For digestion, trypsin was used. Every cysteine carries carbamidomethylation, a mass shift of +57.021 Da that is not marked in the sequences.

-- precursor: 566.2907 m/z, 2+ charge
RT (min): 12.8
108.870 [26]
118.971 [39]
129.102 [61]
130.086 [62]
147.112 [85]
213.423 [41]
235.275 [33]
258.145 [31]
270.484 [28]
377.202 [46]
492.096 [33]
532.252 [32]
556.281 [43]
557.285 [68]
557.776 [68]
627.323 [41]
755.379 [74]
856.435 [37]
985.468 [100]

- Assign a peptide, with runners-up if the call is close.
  {"RVGENAQTEK": "very high, 99%"}

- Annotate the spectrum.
  129.10 (y1-H2O); 130.09 (y1-NH3); 147.11 (y1); 258.15 (y2-H2O); 377.20 (y3); 556.28 (b5); 557.29 (precursor-H2O++); 557.78 (precursor-NH3++); 627.32 (b6); 755.38 (b7); 856.44 (b8); 985.47 (b9)

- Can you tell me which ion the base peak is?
  The ion at m/z 985.468 is b9, corresponding to the first 9 residues (RVGENAQTE), charge 1+.

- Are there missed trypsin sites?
  Number missed: 1, directly after R1.

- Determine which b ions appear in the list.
  b5, b6, b7, b8 and b9.